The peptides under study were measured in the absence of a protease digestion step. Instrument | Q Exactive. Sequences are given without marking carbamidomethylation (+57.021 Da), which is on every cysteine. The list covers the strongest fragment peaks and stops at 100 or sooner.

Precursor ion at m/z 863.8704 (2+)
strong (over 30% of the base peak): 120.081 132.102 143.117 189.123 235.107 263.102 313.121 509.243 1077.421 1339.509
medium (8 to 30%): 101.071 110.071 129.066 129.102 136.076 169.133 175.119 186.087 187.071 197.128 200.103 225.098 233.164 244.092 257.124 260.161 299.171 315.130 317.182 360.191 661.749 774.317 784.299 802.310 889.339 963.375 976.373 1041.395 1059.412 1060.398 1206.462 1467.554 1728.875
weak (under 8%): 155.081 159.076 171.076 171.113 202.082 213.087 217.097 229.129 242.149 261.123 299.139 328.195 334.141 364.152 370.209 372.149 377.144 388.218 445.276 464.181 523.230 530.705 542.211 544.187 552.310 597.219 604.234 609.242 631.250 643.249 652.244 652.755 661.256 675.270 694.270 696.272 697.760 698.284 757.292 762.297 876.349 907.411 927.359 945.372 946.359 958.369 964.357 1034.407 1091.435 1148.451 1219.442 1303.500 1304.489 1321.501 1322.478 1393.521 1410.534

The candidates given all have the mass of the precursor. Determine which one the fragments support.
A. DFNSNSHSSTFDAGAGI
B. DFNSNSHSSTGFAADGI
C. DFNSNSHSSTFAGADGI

A. Compare the matched b and y ions: 15 for A, 9 for B and 9 for C.

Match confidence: 99%
Fragment matches: 101.071 = AG-CO internal, 110.071 = imm(H), 120.081 = imm(F), 129.066 = AG internal, 132.102 = y1, 159.076 = DA-CO internal, 171.113 = y2-H2O, 186.087 = GAG internal, 187.071 = DA internal, 189.123 = y2, 200.103 = AGA internal, 202.082 = NS internal, 225.098 = SH internal, 235.107 = a2, 242.149 = y3-H2O, 244.092 = DAG internal, 257.124 = AGAG internal, 260.161 = y3, 263.102 = b2, 299.171 = y4-H2O, 315.130 = DAGA internal, 317.182 = y4, 334.141 = FDA internal, 364.152 = TFD internal, 377.144 = b3, 388.218 = y5, 464.181 = b4, 530.705 = b10-NH3++, 604.234 = b11-NH3++, 661.256 = b12-H2O++, 661.749 = b12-NH3++, 774.317 = a7, 784.299 = b7-H2O, 802.310 = b7, 889.339 = b8, 907.411 = y10-H2O, 958.369 = b9-H2O, 976.373 = b9, 1059.412 = b10-H2O, 1060.398 = b10-NH3, 1077.421 = b10, 1206.462 = b11-H2O, 1321.501 = b12-H2O, 1322.478 = b12-NH3, 1339.509 = b12, 1393.521 = b13-NH3, 1410.534 = b13, 1467.554 = b14